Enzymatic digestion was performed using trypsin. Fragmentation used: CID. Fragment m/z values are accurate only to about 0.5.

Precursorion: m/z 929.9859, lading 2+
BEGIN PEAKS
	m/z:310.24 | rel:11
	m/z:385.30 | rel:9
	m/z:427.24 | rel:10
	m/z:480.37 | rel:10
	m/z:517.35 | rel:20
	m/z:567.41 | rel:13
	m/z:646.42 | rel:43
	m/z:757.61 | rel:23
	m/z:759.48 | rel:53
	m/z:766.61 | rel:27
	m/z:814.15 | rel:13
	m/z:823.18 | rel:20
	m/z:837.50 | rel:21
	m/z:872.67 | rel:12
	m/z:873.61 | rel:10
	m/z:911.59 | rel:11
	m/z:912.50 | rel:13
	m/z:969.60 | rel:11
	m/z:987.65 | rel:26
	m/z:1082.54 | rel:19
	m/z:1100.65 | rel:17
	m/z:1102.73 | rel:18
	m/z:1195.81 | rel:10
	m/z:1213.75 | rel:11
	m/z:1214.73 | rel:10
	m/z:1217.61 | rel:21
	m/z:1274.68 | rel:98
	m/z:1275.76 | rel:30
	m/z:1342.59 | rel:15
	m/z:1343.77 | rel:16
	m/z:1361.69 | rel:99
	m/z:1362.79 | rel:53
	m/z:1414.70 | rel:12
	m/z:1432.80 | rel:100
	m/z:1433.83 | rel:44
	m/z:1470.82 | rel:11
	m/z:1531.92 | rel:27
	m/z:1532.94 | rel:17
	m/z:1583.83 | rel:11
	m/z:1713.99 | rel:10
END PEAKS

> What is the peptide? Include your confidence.
ITIVASGDDDILEQIEK
Estimated confidence: 99%

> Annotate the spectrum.
517.35 y4; 646.42 y5; 759.48 y6; 872.67 y7; 987.65 y8; 1102.73 y9; 1217.61 y10; 1274.68 y11; 1361.69 y12; 1432.80 y13; 1531.92 y14; 766.61 y14²⁺; 823.18 y15²⁺; 427.24 b4; 1100.65 b11; 1213.75 b12; 1470.82 b14; 1583.83 b15; 1343.77 y12-H2O; 1414.70 y13-H2O; 814.15 y15-H2O²⁺; 310.24 b3-H2O; 480.37 b5-H2O; 567.41 b6-H2O; 1082.54 b11-H2O; 757.61 b8 or y14-H2O²⁺; 969.60 y8-H2O or b10-H2O; 1214.73 b12 13C; 1275.76 y11 13C; 1362.79 y12 13C; 1433.83 y13 13C; 1532.94 y14 13C

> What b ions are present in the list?
b4, b11, b12, b14 and b15.

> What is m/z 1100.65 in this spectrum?
Peak m/z 1100.65 -> b11: the first 11 residues (ITIVASGDDDI), charge 1+.

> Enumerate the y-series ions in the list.
y4, y5, y6, y7, y8, y9, y10, y11, y12, y13, y14 and y15.